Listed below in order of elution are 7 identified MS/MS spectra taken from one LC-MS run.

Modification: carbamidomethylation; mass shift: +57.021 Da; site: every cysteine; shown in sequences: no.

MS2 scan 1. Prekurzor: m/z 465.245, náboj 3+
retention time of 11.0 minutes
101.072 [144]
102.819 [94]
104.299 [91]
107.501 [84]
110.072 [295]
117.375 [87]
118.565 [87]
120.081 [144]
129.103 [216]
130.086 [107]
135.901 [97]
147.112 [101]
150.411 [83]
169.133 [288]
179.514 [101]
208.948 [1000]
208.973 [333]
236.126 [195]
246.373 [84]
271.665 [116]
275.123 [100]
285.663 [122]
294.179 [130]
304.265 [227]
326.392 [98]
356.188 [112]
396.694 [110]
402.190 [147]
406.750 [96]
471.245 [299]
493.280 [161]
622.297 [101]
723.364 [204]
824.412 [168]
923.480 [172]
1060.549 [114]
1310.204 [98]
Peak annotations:
147.112: y1 +K
294.179: y2 +F
493.280: y4 +AQ
723.364: y6 +TE
824.412: y7 +T
923.480: y8 +V
1060.549: y9 +H
471.245: b4
236.126: b4²⁺
285.663: b5²⁺ +V
129.103: y1-H2O
130.086: y1-NH3
169.133: a2
275.123: internal HH
101.072: Q immonium
110.072: H immonium
120.081: F immonium
Top hit: PVHHVTTEAQFK
Assignment confidence: confident, 99%
Other possibilities: nothing close
Matched intensity: 48% | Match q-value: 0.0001 | From protein: Thioredoxin (TGGT1_293870, A0A125YIY2) | Residues the ladder does not order: P1-H3, T7-E8, A9-Q10

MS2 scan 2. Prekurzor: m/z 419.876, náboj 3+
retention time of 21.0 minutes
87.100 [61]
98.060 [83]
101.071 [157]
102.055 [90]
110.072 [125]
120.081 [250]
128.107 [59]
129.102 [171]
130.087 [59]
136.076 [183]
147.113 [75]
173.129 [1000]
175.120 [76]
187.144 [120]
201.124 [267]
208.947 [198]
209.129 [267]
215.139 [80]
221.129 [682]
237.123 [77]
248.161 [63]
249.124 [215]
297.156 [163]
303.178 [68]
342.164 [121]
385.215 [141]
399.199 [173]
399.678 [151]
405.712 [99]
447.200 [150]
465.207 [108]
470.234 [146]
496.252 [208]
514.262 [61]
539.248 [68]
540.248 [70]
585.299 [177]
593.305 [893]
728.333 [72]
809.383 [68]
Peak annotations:
147.113: y1 +K
399.199: y3 +HD
496.252: y4 +P
593.305: y5 +P
297.156: y5²⁺
809.383: y7 +TD
201.124: b2 +TV
129.102: y1-H2O
130.087: y1-NH3
173.129: a2
221.129: internal TF-CO
249.124: internal TF
447.200: internal DPPH
110.072: H immonium
120.081: F immonium
Top hit: TVTFTDPPHDK
Assignment confidence: confident, 99%
Other possibilities: nothing close
Matched intensity: 62% | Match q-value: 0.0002 | From protein: Inhibitor of cysteine protease 1 (TGGT1_257380, S7UZE3) | Residues the ladder does not order: T1-V2, T3-F4, T5-D6, H9-D10

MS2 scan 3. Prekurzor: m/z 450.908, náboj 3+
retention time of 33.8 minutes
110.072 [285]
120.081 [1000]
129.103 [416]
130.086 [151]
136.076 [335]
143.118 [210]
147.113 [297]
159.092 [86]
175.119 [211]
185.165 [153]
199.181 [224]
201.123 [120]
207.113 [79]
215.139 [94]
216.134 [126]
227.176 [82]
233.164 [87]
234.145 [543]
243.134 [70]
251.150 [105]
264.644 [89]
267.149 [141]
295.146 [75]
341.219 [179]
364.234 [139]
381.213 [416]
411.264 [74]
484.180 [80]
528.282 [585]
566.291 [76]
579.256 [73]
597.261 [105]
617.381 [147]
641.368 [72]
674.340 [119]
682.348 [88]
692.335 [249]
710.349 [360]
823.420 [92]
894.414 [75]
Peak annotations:
147.113: y1 +K
234.145: y2 +S
381.213: y3 +F
528.282: y4 +F
264.644: y4²⁺
641.368: y5 +L
227.176: b2 +LL
364.234: b3 +H
566.291: b5 +SD
710.349: b7 +SG
129.103: y1-H2O
130.086: y1-NH3
216.134: y2-H2O
692.335: b7-H2O
199.181: a2
682.348: a7
251.150: internal LH
267.149: internal FF-CO
295.146: internal FF
110.072: H immonium
120.081: F immonium
Top hit: LLHSDSGLFFSK
Assignment confidence: confident, 99%
Other possibilities: nothing close
Matched intensity: 70% | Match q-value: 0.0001 | From protein: HEAT repeat-containing protein (TGGT1_315670, S7W129) | Residues the ladder does not order: S4-D5, S6-G7

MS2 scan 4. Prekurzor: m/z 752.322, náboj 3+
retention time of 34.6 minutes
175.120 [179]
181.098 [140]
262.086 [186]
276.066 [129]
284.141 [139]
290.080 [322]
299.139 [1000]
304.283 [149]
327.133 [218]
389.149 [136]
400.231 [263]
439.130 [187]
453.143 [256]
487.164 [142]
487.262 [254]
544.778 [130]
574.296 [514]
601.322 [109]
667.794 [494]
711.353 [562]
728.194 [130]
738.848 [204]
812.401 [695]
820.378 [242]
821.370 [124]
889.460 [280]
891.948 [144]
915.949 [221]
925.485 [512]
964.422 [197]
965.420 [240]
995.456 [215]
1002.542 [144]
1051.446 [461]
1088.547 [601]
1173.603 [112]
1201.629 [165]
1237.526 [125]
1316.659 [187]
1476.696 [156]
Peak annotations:
175.120: y1 +R
400.231: y4 +PAG
487.262: y5 +S
574.296: y6 +S
711.353: y7 +H
812.401: y8 +T
925.485: y9 +L
1088.547: y10 +Y
544.778: y10²⁺
1201.629: y11 +I
601.322: y11²⁺
1316.659: y12 +D
1476.696: y13 +C
738.848: y13²⁺
820.378: y14²⁺ +Y
327.133: b2 +YY
487.164: b3 +C
299.139: a2
262.086: internal CE-CO
276.066: internal CD
290.080: internal CE
389.149: internal CDI
439.130: internal YCD
453.143: internal YCE
Top hit: YYCEYCDIYLTHSSPAGR
Assignment confidence: confident, 99%
Other possibilities: nothing close
Matched intensity: 69% | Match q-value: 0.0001 | From protein: U1 zinc finger protein (TGGT1_306380, A0A125YKT8) | Residues the ladder does not order: P15-G17

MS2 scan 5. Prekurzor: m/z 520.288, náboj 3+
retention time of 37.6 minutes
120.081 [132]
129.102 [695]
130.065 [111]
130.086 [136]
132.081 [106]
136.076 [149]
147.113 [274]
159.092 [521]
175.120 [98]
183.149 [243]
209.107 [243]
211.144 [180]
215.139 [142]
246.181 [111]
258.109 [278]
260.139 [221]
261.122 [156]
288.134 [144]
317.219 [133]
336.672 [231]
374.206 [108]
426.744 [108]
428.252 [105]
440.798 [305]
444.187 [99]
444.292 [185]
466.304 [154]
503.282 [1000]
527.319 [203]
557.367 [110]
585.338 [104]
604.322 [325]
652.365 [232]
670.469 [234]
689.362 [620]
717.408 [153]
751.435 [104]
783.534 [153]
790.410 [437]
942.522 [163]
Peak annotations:
147.113: y1 +K
246.181: y2 +V
317.219: y3 +A
503.282: y5 +GE
689.362: y6 +W
790.410: y7 +T
129.102: y1-H2O
130.086: y1-NH3
428.252: y4-H2O
336.672: y6-NH3²⁺
466.304: b4-H2O
652.365: b6-H2O
751.435: b7-H2O
426.744: b8-H2O²⁺
215.139: a2
258.109: internal GEA
260.139: internal TW-CO
288.134: internal TW
444.187: internal WGEA
159.092: W immonium
Top hit: EIKIEGVTWGEAVK
Assignment confidence: probable, 90%
Other possibilities: nothing close
Matched intensity: 62% | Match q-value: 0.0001 | From protein: EF-1 guanine nucleotide exchange domain-containing protein (TGGT1_226410, S7UX25) | Residues the ladder does not order: E1-V7, G10-E11
Apparently also in the isolation window: IKPYLPQICGVIR [z=3] - y1 175.120, y4 444.292, y5 604.322, y6 717.408, y8 942.522

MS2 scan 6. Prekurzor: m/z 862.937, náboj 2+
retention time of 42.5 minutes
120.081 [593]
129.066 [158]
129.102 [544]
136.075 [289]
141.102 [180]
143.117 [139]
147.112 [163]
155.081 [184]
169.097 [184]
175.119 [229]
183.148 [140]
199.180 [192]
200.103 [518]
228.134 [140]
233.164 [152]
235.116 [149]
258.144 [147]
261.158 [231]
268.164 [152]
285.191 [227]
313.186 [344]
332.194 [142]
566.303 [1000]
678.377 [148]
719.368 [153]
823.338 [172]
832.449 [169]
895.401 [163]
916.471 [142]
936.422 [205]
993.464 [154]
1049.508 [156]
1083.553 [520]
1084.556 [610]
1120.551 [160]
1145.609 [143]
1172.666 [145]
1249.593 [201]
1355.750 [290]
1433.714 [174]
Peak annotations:
147.112: y1 +K
823.338: y6
936.422: y7 +L
1049.508: y8 +L
1120.551: y9 +A
1249.593: y10 +E
1433.714: y12 +AI
129.102: y1-H2O
258.144: y2-NH3
136.075: Y immonium
Top hit: KYAIEALLCCVEQK
Assignment confidence: confident, 99%
Other possibilities: nothing close
Matched intensity: 22% | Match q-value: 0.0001 | From protein: HEAT repeat-containing protein (TGGT1_229180, S7V226) | Residues the ladder does not order: K1-Y2, A3-I4, C9-Q13

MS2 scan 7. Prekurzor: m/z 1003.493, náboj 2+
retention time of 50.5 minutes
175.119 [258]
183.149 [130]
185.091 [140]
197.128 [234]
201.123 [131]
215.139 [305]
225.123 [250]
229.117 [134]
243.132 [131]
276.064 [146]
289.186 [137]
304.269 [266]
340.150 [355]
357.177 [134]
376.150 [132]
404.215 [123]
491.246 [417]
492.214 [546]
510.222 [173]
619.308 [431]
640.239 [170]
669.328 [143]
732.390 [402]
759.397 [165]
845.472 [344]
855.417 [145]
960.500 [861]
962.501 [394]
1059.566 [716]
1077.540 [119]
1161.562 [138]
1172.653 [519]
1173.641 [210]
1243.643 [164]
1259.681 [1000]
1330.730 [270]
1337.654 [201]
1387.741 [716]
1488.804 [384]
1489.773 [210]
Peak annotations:
289.186: y3 +AAK
404.215: y4 +D
491.246: y5 +S
619.308: y6 +Q
732.390: y7 +L
845.472: y8 +L
960.500: y9 +D
1059.566: y10 +V
1172.653: y11 +L
1259.681: y12 +S
1330.730: y13 +A
1387.741: y14 +G
1488.804: y15 +T
243.132: b2 +EL
201.123: y2-NH3
225.123: b2-H2O
340.150: b3-H2O
215.139: a2
229.117: internal LD
276.064: internal DC
Top hit: ELDCTGASLVDLLQSDAAK
Assignment confidence: confident, 99%
Other possibilities: nothing close
Matched intensity: 66% | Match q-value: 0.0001 | From protein: Uncharacterized protein (TGGT1_224980, S7W520) | Residues the ladder does not order: E1-L2, D3-C4, A17-K19

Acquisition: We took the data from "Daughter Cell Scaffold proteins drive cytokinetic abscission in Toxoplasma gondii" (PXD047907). The sample was taken from Toxoplasma gondii GT1. The study characterises Daughter Cell Scaffold proteins (DCS1, DCS2, PP2A-B2/DCS3) needed for cytokinetic abscission in Toxoplasma gondii tachyzoites. HA-tagged auxin-degradable strains and the parental Tir1 strain were used in anti-HA co-immunoprecipitations, with input and bound fractions analysed by mass spectrometry to find interacting partners. Sample details: material: tachyzoites. Proteins were subjected to digestion with trypsin. The mass spectrometer used for acquisition was Q Exactive.